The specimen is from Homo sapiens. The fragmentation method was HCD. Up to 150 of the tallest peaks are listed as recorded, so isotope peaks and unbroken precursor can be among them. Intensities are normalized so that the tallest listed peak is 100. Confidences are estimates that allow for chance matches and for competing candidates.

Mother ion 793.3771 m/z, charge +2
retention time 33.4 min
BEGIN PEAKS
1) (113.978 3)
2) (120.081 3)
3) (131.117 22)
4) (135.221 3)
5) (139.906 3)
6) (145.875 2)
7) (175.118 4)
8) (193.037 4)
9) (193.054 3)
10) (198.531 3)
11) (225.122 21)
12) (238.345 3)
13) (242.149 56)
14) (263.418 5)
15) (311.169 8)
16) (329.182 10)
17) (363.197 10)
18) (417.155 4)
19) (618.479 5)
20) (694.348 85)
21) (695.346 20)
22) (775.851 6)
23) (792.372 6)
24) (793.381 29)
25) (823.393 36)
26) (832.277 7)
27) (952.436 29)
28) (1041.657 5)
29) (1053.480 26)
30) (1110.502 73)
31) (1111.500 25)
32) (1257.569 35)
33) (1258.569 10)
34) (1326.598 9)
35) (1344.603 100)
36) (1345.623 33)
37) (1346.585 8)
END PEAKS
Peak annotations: 175.118 y1 | 363.197 y3 | 694.348 y6 | 823.393 y7 | 952.436 y8 | 1053.480 y9 | 1110.502 y10 | 1257.569 y11 | 1344.603 y12 | 242.149 b2 | 329.182 b3 | 1326.598 y12-H2O | 225.122 b2-NH3 | 311.169 b3-H2O | 120.081 imm F | 695.346 y6 13C | 1111.500 y10 13C | 1258.569 y11 13C
Sequences that fit: {"LQSFGTEEPAYSTR": "very high"}
Chemical formula: C69H104N18O25 | Theoretical neutral mass: 1584.7420 Da | Mass error: -1.5 ppm | Matched intensity: 79% | Cleavages seen: 9 of 13 | Protein: Histone acetyltransferase KAT7 (KAT7, O95251) | Location: 62-75 | Precursor neutral mass: 1584.740 Da | Residues whose order the peaks leave open: L1-Q2, P9-Y11, S12-T13